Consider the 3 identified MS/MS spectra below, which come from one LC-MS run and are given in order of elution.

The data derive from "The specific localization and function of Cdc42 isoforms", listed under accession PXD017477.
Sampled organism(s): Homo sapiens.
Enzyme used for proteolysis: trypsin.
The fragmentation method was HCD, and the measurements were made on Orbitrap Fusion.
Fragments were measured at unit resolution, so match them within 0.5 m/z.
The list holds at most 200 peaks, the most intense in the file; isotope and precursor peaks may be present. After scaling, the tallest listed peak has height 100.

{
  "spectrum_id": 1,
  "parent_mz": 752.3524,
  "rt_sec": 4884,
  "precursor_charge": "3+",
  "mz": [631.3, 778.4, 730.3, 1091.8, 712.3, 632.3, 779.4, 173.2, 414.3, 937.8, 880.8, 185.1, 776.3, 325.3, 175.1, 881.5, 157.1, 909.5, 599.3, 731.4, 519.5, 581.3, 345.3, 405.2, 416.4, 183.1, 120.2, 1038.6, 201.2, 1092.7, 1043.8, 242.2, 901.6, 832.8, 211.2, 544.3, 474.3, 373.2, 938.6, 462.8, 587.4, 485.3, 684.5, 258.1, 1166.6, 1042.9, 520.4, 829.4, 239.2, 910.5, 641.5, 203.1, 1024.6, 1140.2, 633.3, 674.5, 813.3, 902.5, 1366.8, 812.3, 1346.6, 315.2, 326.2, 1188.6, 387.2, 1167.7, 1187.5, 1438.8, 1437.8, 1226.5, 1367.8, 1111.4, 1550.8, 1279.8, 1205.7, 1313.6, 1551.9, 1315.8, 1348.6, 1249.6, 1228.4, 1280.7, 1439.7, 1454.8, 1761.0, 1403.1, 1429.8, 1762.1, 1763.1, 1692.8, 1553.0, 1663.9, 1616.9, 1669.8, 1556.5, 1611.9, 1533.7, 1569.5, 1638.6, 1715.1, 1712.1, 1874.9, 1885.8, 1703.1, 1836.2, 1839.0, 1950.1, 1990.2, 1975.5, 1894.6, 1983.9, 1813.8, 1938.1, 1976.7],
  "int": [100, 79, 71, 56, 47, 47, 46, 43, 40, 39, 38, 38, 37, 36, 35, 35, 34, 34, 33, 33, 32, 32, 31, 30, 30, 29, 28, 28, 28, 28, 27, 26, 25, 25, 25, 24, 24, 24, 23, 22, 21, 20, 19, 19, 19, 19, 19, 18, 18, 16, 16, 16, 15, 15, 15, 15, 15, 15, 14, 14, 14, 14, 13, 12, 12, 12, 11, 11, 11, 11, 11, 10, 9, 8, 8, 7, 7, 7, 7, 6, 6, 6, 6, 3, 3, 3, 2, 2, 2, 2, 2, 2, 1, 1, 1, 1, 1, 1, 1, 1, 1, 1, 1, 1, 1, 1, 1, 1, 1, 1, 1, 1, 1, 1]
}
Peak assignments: y1 (175.1); y3 (345.3); y3^2 (173.2); y4 (416.4); y5 (544.3); y6 (631.3); y7 (778.4); y8 (909.5); y9 (1024.6); y10 (1111.4); y11 (1226.5); y12 (1313.6); b2 (185.1); b8 (829.4); b13 (1346.6); b15^2 (813.3); b8-17 (812.3); b14-18^2 (730.3); a2 or y1-18 (157.1); F immonium (120.2); y6 iso1 (632.3); y7 iso1 (779.4); y8 iso1 (910.5)
Possible peptides: {"AILQENGCLSDSDMFSQAGLR": "90%"}
Taxon: Homo sapiens

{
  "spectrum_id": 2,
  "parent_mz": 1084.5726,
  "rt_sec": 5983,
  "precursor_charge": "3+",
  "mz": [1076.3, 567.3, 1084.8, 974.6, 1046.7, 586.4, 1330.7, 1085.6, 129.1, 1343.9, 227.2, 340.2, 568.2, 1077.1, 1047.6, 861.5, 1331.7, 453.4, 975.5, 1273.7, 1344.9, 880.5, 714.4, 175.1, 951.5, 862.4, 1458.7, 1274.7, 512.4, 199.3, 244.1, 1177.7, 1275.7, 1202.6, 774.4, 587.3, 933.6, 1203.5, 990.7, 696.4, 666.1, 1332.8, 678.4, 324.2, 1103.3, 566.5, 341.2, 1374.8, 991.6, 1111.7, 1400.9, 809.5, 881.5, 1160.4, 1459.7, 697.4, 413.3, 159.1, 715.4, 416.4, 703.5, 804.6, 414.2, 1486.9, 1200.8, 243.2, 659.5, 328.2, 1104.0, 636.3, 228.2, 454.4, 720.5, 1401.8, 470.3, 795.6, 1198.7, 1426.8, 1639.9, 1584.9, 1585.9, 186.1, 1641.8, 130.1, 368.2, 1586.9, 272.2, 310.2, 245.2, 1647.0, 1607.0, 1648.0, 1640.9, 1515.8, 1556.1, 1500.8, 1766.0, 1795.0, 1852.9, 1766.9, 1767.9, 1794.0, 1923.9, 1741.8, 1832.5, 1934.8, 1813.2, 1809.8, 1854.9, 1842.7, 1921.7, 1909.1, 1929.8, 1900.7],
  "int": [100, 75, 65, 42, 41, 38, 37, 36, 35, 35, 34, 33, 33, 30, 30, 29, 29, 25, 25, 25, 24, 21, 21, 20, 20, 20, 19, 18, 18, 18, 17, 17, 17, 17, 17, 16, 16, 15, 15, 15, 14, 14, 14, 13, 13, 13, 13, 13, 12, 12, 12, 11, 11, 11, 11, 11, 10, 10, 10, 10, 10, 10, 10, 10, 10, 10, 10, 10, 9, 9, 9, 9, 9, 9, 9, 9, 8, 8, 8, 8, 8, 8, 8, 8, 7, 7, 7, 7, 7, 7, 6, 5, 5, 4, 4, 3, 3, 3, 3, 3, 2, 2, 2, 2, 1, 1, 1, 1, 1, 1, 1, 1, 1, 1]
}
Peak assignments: y1 (175.1); y3 (416.4); y6 (774.4); y7 (861.5); y8 (974.6); y10 (1202.6); y11 (1273.7); y12 (1330.7); y12^2 (666.1); y13 (1458.7); y20^2 (1104.0); y21^2 (1160.4); y24^2 (1343.9); b2 (227.2); b3 (340.2); b4 (453.4); b5 (566.5); b6 (703.5); b8 (933.6); b9 (1046.7); b13 (1486.9); b14^2 (795.6); b15 (1647.0); b16 (1794.0); a2 (199.3); b4 iso1 (454.4); y7 iso1 (862.4); y8 iso1 (975.5); b9 iso1 (1047.6); y10 iso1 (1203.5); y11 iso1 (1274.7); y12 iso1 (1331.7); y13 iso1 (1459.7); b15 iso1 (1648.0)
Possible peptides: {"LLILIHDDLPTELCGFQGAEVLSENDLKR": "90%"}
Taxon: Homo sapiens

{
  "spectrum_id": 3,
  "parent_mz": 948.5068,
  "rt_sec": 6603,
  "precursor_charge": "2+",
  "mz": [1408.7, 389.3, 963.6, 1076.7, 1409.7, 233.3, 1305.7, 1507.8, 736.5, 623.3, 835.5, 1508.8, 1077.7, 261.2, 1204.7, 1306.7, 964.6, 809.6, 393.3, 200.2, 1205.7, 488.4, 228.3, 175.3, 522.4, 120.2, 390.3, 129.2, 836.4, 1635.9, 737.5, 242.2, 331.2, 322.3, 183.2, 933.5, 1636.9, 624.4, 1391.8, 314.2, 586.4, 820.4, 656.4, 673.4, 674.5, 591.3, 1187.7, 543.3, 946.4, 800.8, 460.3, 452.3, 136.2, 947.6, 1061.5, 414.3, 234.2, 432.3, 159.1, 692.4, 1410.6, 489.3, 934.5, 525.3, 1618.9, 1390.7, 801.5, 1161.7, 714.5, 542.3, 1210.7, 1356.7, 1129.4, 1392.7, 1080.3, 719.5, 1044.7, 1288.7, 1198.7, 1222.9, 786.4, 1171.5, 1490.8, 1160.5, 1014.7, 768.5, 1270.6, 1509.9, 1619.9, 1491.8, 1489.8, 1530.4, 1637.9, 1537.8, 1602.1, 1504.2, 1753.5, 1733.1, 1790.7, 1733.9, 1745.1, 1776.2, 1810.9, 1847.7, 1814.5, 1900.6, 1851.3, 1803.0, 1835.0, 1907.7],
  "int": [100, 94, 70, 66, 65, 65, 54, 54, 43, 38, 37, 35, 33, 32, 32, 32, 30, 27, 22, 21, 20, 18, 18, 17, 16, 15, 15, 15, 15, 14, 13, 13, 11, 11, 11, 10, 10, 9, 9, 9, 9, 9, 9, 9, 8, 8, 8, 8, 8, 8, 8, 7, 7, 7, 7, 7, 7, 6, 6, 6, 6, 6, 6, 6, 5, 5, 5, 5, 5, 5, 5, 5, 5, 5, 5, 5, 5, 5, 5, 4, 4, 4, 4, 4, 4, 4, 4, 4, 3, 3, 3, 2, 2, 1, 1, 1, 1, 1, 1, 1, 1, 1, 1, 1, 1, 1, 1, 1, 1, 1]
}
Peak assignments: y1 (175.3); y2 (322.3); y3 (393.3); y4 (522.4); y5 (623.3); y6 (736.5); y7 (835.5); y8 (963.6); y9 (1076.7); y10 (1204.7); y11 (1305.7); y12 (1408.7); y13 (1507.8); y14 (1635.9); b2 (261.2); b3 (389.3); b4 (488.4); b5 (591.3); b6 (692.4); b7 (820.4); b8 (933.5); b9 (1061.5); b10 (1160.5); y6-17 (719.5); y8-17 (946.4); y10-17 (1187.7); y11-17 (1288.7); y12-18 (1390.7); y12-17 (1391.8); y13-18 (1489.8); y13-17 (1490.8); y14-17 (1618.9); y14-18^2 (809.6); b9-17 (1044.7); b12-18 (1356.7); a2 (233.3); a4 (460.3); b3 iso1 (390.3); b4 iso1 (489.3); y5 iso1 (624.4); y6 iso1 (737.5); y7 iso1 (836.4); b8 iso1 (934.5); y8 iso1 (964.6); y9 iso1 (1077.7); y10 iso1 (1205.7); y11 iso1 (1306.7); y12-17 iso1 (1392.7); y12 iso1 (1409.7); y13-17 iso1 (1491.8); y13 iso1 (1508.8); y14-17 iso1 (1619.9); y14 iso1 (1636.9)
Possible peptides: {"FIQVCTQLQVLTEAFR": "90%"}
Taxon: Homo sapiens